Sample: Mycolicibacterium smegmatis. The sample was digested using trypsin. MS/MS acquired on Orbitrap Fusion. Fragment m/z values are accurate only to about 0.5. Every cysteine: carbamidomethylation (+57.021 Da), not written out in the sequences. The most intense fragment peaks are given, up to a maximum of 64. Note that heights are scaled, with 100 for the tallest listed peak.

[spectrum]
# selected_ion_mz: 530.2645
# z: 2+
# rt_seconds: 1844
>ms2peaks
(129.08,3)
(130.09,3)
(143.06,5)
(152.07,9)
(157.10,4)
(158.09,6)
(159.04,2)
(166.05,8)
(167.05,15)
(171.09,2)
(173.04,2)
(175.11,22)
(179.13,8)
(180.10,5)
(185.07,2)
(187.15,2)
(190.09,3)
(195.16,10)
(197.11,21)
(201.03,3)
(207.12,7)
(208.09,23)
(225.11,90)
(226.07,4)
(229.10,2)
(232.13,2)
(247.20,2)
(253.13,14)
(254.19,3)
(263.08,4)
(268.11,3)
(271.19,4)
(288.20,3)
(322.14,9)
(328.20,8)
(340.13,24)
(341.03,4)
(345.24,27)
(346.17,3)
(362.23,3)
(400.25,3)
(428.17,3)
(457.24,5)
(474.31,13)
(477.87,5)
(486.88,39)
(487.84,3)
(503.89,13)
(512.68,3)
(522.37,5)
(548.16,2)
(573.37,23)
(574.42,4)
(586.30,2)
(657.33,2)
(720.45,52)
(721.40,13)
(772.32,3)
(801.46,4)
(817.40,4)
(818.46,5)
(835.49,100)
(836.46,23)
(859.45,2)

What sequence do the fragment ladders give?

In neutral form, the 2+ precursor at m/z 530.2645 has a mass of 1058.514 Da.

y series, read from the C-terminus, starting from water plus a proton (19.018):
y1 175.11: +156.09 = R
y2 288.20: +113.09 = L/I
y3 345.24: +57.04 = G
y4 474.31: +129.07 = E
y5 573.37: +99.06 = V
y6 720.45: +147.08 = F
y7 835.49: +115.04 = D
Subtracting the last y ion from MH+: 224.03 = tentatively H + S, order unknown

b ladder, starting at 1.007 for a proton, read from the N-terminus:
b2 225.11: +224.10 = tentatively H + S, order unknown
b3 340.13: +115.02 = D
b5 586.30: +246.17 = tentatively D + M, or F + V, or M(+15.99) + V, order unknown
b? 772.32: +186.02 = tentatively W, or A + D, or E + G, or S + V, order unknown
How far from the last b ion to MH+ minus water? 269.19 = tentatively L/I + R, order unknown

What the steps support is (224.10 Da)DFVEGLR; they leave the rest open. Read L as L or I.

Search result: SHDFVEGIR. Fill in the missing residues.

224.10 Da is SH, whose residues add up to 224.091.
The whole peptide comes to 1058.515 Da, against 1058.514 measured.

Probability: 0.99
Ion assignments: 157.10 y_1-H2O, 158.09 y_1-NH3, 175.11 y_1, 197.11 a_2, 207.12 b_2-H2O, 208.09 b_2-NH3, 225.11 b_2, 271.19 y_2-NH3, 288.20 y_2, 322.14 b_3-H2O, 328.20 y_3-NH3, 340.13 b_3, 345.24 y_3, 457.24 y_4-NH3, 474.31 y_4, 486.88 y_8++, 573.37 y_5, 574.42 y_5 iso1, 586.30 b_5, 720.45 y_6, 721.40 y_6 iso1, 772.32 b_7, 817.40 y_7-H2O, 818.46 y_7-NH3, 835.49 y_7, 836.46 y_7 iso1